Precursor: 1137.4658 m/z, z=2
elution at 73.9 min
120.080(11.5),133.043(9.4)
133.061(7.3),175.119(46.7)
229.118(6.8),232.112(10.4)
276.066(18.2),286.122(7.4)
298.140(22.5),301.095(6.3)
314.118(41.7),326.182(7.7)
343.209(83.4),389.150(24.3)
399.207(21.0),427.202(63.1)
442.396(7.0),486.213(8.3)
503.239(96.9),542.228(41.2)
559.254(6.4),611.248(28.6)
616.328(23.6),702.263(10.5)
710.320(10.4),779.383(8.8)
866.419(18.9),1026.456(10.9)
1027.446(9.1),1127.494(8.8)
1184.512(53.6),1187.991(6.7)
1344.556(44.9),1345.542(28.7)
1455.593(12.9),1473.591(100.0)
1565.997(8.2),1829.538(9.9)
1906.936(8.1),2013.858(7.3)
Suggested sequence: C[Pyro-carbamidomethyl]GLLDC[Carbamidomethyl]VEC[Carbamidomethyl]GTC[Carbamidomethyl]SYIC[Carbamidomethyl]PAR
Estimated confidence: 0.70
Runners-up: none
Neutral mass: 2272.917 Da
Interpreted peaks:
* 1473.591 = y12
* 503.239 = y4
* 343.209 = y3
* 427.202 = b4
* 1184.512 = y10
* 175.119 = y1
* 1344.556 = y11
* 314.118 = b3
* 542.228 = b5
* 389.150 = internal-LDC[Carbamidomethyl]
* 616.328 = y5
* 399.207 = a4
* 866.419 = y7
* 276.066 = internal-DC[Carbamidomethyl]
* 1455.593 = y12-18
* 1026.456 = y8
* 702.263 = b6
* 133.043 = Imm-C(cam)
* 1127.494 = y9
* 779.383 = y6
* 486.213 = y4-17
* 326.182 = y3-17
* 286.122 = a3
* 229.118 = internal-LD

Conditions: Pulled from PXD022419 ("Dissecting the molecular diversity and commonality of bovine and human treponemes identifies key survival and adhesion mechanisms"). Recorded for this sample: material: cell pellet. Digest: trypsin. The instrument was Q Exactive.